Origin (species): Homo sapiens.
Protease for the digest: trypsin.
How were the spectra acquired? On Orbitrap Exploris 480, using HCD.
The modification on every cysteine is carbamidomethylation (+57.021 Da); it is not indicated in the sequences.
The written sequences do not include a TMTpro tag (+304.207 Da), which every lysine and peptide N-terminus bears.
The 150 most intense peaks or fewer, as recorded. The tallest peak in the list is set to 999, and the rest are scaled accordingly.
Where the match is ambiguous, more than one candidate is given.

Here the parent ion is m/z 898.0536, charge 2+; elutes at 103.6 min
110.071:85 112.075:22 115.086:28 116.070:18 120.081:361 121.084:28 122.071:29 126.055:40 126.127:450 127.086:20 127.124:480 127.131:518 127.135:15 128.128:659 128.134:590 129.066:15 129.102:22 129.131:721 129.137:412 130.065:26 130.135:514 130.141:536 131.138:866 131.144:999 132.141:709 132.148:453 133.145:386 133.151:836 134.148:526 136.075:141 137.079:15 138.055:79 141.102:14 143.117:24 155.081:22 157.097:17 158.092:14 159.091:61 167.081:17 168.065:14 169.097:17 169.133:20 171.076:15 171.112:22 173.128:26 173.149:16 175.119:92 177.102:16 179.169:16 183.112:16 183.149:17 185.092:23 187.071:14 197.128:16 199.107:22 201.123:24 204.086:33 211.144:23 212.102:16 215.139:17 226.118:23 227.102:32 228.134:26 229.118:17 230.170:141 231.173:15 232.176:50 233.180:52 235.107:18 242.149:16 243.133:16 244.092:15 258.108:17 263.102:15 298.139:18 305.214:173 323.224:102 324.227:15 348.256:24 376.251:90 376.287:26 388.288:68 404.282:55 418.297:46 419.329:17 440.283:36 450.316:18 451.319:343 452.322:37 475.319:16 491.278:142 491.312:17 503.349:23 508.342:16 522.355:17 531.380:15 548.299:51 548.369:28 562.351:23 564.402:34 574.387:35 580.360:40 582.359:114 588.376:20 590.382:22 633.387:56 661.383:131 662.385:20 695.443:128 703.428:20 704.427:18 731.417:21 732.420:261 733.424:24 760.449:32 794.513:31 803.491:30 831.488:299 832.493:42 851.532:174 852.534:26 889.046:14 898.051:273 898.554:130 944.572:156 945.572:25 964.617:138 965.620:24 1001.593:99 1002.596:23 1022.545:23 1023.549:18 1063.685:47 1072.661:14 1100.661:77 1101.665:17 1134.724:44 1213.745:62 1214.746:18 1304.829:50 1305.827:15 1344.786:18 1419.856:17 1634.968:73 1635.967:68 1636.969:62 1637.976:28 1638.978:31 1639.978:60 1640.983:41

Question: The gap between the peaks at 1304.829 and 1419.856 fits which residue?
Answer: The step is 115.027; aspartate (D) has residue mass 115.027 and matches it.

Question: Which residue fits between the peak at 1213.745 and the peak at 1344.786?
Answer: The difference is 131.041, which corresponds to methionine (M), residue mass 131.040.

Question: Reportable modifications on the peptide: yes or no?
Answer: No.

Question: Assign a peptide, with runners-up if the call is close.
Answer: ADGLAVIGVLMK [very strong]

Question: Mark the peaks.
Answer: 451.32 y(1), 582.36 y(2), 695.44 y(3), 794.51 y(4), 851.53 y(5), 964.62 y(6), 1063.69 y(7), 1134.72 y(8), 1304.83 y(10), 1419.86 y(11), 376.25 b(1), 491.28 b(2), 548.30 b(3), 661.38 b(4), 732.42 b(5), 831.49 b(6), 944.57 b(7), 1001.59 b(8), 1100.66 b(9), 1213.75 b(10), 1344.79 b(11), 348.26 a(1), 633.39 a(4), 704.43 a(5), 803.49 a(6), 1072.66 a(9), 889.05 precursor-H2O²⁺, 898.05 precursor²⁺, 129.10 int. GV-CO, 143.12 int. GL-CO, 157.10 int. GV, 171.11 int. GL, 242.15 int. GLA, 305.21 tag ion, 126.13 reporter, 127.12 reporter, 127.13 reporter, 127.14 reporter, 128.13 reporter, 128.13 reporter, 129.13 reporter, 129.14 reporter, 130.14 reporter, 130.14 reporter, 131.14 reporter, 131.14 reporter, 132.14 reporter, 132.15 reporter, 133.15 reporter, 133.15 reporter, 134.15 reporter, 452.32 y(1) 13C, 662.39 b(4) 13C, 733.42 b(5) 13C, 832.49 b(6) 13C, 852.53 y(5) 13C, 898.55 precursor²⁺ 13C, 945.57 b(7) 13C, 965.62 y(6) 13C, 1002.60 b(8) 13C, 1101.67 b(9) 13C, 1214.75 b(10) 13C, 1305.83 y(10) 13C

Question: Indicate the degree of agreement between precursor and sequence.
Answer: From the calculated m/z, 898.0540, an error of -0.4 ppm follows.

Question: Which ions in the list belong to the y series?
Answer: y1, y2, y3, y4, y5, y6, y7, y8, y10 and y11.